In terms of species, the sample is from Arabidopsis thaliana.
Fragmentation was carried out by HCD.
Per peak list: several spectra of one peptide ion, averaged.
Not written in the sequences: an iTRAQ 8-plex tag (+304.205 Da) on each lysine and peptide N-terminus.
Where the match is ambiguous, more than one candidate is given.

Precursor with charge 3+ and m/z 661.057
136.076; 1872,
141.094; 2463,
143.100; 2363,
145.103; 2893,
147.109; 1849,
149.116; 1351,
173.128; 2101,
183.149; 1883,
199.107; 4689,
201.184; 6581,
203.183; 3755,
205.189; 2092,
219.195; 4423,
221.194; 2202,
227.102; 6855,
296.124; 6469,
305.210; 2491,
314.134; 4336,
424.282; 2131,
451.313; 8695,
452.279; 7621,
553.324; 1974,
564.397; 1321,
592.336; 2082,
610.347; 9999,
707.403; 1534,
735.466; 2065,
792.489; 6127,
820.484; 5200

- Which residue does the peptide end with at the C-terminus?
  Residue: lysine (K).

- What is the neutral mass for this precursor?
  Applying (m/z − 1.00728) × 3 yields 1980.149 Da.

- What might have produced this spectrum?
  FTGPIPESIGNIK
Probability: 0.99

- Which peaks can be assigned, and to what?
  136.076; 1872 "unknown",
141.094; 2463 "unknown",
143.100; 2363 "unknown",
145.103; 2893 "unknown",
147.109; 1849 "unknown",
149.116; 1351 "unknown",
173.128; 2101 "unknown",
183.149; 1883 "unknown",
199.107; 4689 "unknown",
201.184; 6581 "unknown",
203.183; 3755 "unknown",
205.189; 2092 "unknown",
219.195; 4423 "unknown",
221.194; 2202 "unknown",
227.102; 6855 "unknown",
296.124; 6469 "internal-PES-H2O",
305.210; 2491 "cleaved tag",
314.134; 4336 "internal-PES",
424.282; 2131 "a1",
451.313; 8695 "y1",
452.279; 7621 "b1",
553.324; 1974 "b2",
564.397; 1321 "y2",
592.336; 2082 "b3-H2O",
610.347; 9999 "b3",
707.403; 1534 "b4",
735.466; 2065 "y4",
792.489; 6127 "a5",
820.484; 5200 "b5"